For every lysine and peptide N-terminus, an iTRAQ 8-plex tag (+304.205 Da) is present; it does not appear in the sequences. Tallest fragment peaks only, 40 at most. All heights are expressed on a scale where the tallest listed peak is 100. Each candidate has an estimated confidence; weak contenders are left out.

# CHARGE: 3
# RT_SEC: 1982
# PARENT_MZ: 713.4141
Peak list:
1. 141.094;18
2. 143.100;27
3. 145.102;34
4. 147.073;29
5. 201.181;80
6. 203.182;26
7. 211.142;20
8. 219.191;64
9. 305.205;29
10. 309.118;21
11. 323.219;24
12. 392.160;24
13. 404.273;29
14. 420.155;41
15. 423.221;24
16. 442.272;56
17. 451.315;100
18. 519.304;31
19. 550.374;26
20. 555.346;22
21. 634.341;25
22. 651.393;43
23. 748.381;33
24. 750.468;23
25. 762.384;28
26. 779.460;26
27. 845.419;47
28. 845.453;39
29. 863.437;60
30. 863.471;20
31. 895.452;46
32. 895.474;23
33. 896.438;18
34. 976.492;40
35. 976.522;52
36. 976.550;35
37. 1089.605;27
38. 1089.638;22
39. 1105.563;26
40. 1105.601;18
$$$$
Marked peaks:
404.273,b(1)
451.315,y(1)
519.304,b(2)
634.341,b(3)
651.393,y(3)
750.468,y(4)
762.384,b(4)
845.419,b(5)-H2O
863.437,b(5)
976.522,b(6)
1089.605,b(7)
Candidates, best first:
#1 VDDQTLILADVAEK: 0.90
Modifications: only the fixed ones; Error: +5.3 ppm; Explained intensity: 34%; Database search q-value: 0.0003; Source protein: Peptidase (TEU_00545, A0A097QR49); Location: 177-190; Measured neutral mass: 2137.220 Da; Residues whose order the peaks leave open: L8-D10, A12-E13

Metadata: The analysed material came from Thermococcus eurythermalis. Conditions of this sample: strain: A501; material: cells; medium: Thermococcales rich medium; genome: CP008887-CP008888. Digestion: trypsin. The peptides were measured on TripleTOF 5600.